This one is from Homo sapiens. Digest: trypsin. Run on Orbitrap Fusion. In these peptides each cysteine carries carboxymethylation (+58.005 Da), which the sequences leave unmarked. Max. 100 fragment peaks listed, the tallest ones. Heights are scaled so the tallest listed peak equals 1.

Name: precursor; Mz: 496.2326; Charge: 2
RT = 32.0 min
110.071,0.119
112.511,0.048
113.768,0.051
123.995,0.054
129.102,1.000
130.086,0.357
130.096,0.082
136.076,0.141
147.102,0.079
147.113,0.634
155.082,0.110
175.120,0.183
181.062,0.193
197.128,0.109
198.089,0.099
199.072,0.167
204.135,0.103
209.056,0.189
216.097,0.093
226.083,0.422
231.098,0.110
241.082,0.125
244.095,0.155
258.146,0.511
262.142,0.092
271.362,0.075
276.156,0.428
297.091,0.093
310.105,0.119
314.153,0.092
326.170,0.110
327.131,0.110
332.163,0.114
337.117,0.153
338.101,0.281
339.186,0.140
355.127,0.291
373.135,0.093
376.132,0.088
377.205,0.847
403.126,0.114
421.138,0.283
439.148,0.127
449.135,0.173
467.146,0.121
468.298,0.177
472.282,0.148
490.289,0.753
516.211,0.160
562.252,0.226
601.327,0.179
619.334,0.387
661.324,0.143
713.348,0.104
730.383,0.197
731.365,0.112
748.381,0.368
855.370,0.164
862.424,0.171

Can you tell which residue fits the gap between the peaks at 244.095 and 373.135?
The gap comes to 129.040. The residue that fits is glutamate (E), residue mass 129.043.

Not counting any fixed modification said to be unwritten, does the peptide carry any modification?
No, nothing to report.

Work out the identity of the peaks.
147.113 = y1 | 276.156 = y2 | 377.205 = y3 | 490.289 = y4 | 619.334 = y5 | 748.381 = y6 | 862.424 = y7 | 244.095 = b2 | 373.135 = b3 | 129.102 = y1-H2O | 130.086 = y1-NH3 | 258.146 = y2-H2O | 472.282 = y4-H2O | 601.327 = y5-H2O | 226.083 = b2-H2O | 355.127 = b3-H2O | 216.097 = a2 | 231.098 = int TE

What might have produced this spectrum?
ENEELTEK, high

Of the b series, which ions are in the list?
b2 and b3.

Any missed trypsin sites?
None.

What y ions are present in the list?
y1, y2, y3, y4, y5, y6 and y7.